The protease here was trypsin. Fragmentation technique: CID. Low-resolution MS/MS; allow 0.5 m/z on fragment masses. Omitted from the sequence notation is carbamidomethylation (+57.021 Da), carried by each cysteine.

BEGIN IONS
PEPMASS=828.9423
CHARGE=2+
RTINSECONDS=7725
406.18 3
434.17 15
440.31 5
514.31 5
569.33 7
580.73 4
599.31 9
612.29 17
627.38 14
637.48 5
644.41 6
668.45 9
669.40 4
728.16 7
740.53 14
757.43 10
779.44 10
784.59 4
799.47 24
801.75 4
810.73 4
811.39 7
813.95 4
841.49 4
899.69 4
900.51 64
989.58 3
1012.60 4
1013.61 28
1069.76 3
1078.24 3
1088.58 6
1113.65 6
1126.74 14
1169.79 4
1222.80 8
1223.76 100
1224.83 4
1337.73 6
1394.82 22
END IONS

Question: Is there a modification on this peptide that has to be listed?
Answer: Yes, it is modified: a heavy SILAC label on K15.

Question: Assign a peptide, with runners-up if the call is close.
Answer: VYGNPILTMVEGEVK[Label:13C(6)15N(2)]
Confidence in the match: 99%

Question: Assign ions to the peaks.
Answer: 406.18 is a(4), 434.17 is b(4), 440.31 is y(4), 514.31 is b(5)-NH3, 569.33 is y(5), 612.29 is y(11)²⁺, 627.38 is b(6)-NH3, 644.41 is b(6), 668.45 is y(6), 740.53 is b(7)-NH3, 757.43 is b(7), 779.44 is y(14)²⁺, 799.47 is y(7), 841.49 is b(8)-NH3, 900.51 is y(8), 989.58 is b(9), 1013.61 is y(9), 1088.58 is b(10), 1126.74 is y(10), 1223.76 is y(11), 1224.83 is y(11) 13C, 1337.73 is y(12), 1394.82 is y(13)

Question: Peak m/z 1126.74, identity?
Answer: The peak at m/z 1126.74 is y(10): the last 10 residues (ILTMVEGEVK), charge 1+.

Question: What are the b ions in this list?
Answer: b4, b6, b7, b9 and b10.

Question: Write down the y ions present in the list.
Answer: y4, y5, y6, y7, y8, y9, y10, y11, y12, y13 and y14.